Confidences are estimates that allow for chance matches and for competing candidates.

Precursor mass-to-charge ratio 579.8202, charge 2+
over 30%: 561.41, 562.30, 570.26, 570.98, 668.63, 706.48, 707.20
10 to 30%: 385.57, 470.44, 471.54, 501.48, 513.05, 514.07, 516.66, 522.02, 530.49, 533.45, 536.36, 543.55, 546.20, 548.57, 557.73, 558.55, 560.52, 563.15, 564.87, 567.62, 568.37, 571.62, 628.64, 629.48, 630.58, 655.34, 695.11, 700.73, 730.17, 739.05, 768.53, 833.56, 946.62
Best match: IVINMGIGDAR
Est. probability: 0.90
Other contenders: none found
Modified residues: none; Molecular formula: C49H87N15O15S; Monoisotopic mass: 1157.6227 Da; Precursor error: +2.7 ppm; Stretches of unproven order: I1-V2, N4-G6, I7-R11
Assignments: precursor-H2O++ = 570.98; b6 = 628.64; y8 = 833.56; y9 = 946.62

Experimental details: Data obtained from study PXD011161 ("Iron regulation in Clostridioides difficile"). The origin of the sample is Clostridioides difficile 050-P50-2011. Cells lysed by sonication in urea/thiourea/CHAPS buffer, acetone precipitation, SDS-PAGE with lanes cut into 10 slices, in-gel trypsin digestion; nanoLC (self-packed C18, 80 min acetic acid/acetonitrile gradient) on an Orbitrap Elite. The sample: material: cells (cytoplasmic proteome); genotype: wild type; treatment: low iron; dose: 0.2 µM iron; time: exponential growth phase; medium: Clostridium difficile minimal medium (CDMM). The proteins were cleaved with trypsin. The fragmentation method was CID, and the measurements were made on LTQ Orbitrap Elite. MS2 resolution: low (0.5 m/z tolerance).